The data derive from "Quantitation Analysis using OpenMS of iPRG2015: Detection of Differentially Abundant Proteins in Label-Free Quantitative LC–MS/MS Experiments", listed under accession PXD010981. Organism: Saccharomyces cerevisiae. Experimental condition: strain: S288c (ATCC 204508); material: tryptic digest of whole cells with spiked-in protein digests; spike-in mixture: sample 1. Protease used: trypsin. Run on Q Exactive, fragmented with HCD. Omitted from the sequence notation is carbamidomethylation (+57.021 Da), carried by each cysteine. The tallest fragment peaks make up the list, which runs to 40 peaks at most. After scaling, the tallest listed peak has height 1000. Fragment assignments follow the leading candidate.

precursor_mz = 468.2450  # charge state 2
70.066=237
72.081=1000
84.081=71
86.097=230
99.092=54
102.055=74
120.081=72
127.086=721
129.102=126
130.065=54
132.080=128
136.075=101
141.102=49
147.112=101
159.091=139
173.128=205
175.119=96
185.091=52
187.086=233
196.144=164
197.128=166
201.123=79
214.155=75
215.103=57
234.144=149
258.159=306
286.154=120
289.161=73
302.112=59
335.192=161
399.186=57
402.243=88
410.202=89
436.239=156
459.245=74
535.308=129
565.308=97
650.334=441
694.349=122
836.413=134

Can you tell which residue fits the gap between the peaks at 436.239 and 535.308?
With a residue mass of 99.068, valine (V) matches the gap of 99.069.

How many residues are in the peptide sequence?
Its length is 8 residues.

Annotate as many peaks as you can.
y1 at 147.112; y2 at 234.144; y3 at 335.192; y4 at 436.239; y5 at 535.308; y6 at 650.334; y7 at 836.413; b2 at 286.154; y1-H2O at 129.102; a2 at 258.159; internal VT-CO at 173.128; internal VT at 201.123; internal DV at 215.103; internal WD at 302.112; V immonium at 72.081; K-NH3 immonium at 84.081; W immonium at 159.091

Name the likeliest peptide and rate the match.
VWDVTTSK
Conf.: confident
Could also be: nothing close